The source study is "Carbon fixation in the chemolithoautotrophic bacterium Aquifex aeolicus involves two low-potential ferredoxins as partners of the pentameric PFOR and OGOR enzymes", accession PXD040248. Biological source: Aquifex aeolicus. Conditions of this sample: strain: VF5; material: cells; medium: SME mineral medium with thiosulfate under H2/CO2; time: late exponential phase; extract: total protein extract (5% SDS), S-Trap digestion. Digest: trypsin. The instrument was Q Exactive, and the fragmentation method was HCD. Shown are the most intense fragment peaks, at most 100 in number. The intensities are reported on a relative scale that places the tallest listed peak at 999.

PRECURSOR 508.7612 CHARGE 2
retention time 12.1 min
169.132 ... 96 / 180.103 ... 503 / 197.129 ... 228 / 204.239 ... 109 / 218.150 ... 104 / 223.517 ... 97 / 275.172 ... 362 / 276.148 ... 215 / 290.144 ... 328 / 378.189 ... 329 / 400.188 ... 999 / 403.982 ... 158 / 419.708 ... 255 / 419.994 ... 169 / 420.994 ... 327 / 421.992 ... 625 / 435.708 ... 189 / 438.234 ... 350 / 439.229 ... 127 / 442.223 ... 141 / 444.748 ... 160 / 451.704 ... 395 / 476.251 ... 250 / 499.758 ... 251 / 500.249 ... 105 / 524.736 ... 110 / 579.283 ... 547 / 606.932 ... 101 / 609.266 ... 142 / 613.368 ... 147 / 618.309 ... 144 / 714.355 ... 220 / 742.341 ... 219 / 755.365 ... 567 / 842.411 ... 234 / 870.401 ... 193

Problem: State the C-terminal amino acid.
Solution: K (lysine).

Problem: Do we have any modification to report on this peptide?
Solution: No, none to report.

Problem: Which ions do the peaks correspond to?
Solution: y2 +AK at 218.150; y3 +G at 275.172; y4 +Y at 438.234; b4 at 442.223; b5 +H at 579.283; b5++ at 290.144; b6 +Y at 742.341; b7++ +G at 400.188; b8 +A at 870.401; b8++ at 435.708; a6 at 714.355; a8 at 842.411; prec-H2O++ at 499.758; prec-NH3++ at 500.249

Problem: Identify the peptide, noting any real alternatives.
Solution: RMPGHYGAK (fairly high, 90%)